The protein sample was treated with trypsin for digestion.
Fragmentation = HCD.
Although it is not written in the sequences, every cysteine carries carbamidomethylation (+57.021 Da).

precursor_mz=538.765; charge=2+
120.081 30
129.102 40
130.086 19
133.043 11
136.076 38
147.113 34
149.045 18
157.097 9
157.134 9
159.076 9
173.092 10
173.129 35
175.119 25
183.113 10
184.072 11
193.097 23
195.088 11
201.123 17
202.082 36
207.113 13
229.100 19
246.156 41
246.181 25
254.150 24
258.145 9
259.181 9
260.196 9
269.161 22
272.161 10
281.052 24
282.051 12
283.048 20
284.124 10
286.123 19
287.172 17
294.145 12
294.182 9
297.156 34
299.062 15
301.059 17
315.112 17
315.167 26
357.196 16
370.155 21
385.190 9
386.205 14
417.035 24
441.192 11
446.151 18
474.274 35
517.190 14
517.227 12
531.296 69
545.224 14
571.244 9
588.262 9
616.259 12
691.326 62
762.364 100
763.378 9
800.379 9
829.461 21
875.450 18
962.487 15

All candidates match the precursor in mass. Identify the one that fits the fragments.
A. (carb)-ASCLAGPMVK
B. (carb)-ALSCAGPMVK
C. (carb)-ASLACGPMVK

C. Tally of matched b and y ions: 7 for A, 7 for B and 11 for C.

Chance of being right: 99%
Assigned peaks: 129.102 = y1-H2O+; 130.086 = y1-NH3+; 133.043 = C(cam) immonium; 147.113 = y1+; 184.072 = b2-H2O+; 202.082 = b2+; 246.181 = y2+; 254.150 = internal SLA-H2O; 272.161 = internal SLA; 286.123 = internal GPM; 287.172 = a3+; 297.156 = b3-H2O+; 315.112 = internal CGP; 315.167 = b3+; 385.190 = internal GPMV; 386.205 = b4+; 446.151 = internal CGPM; 474.274 = y4+; 531.296 = y5+; 691.326 = y6+; 762.364 = y7+; 875.450 = y8+; 962.487 = y9+